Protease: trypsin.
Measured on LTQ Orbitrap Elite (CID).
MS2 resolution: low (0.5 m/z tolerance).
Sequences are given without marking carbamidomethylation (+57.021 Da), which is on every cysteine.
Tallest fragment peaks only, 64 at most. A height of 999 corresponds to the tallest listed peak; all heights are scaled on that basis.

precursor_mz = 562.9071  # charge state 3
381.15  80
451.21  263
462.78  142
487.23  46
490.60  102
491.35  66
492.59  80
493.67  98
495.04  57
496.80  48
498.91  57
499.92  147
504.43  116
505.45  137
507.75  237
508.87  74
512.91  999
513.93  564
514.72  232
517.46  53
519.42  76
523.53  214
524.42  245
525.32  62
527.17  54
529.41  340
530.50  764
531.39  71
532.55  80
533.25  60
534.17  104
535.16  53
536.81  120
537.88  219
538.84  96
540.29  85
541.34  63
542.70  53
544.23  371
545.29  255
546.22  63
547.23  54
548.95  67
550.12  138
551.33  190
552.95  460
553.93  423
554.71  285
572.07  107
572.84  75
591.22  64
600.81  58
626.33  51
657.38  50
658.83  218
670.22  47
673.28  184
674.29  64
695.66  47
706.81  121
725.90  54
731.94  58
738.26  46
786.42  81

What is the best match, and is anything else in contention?
SHCHS(ph)PDIEGLQAR
Match confidence: 85%
Close rivals: S(ph)HCHSPDIEGLQAR 15%

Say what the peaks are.
p-H3PO4+++ at 530.50, y5 at 544.23, b7++ or y8++ at 451.21, b8++ at 507.75, y6 at 673.28, y9++ at 499.92, y7 at 786.42, b5-H3PO4 at 591.22, y6 iso1 at 674.29, y4 at 487.23

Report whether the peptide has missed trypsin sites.
There are none.

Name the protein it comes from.
FLYWCH-type zinc finger-containing protein 1 (Flywch1, Q8CI03), residues 290 to 303.

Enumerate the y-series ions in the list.
y4, y5, y6, y7 and y9.

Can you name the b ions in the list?
b8.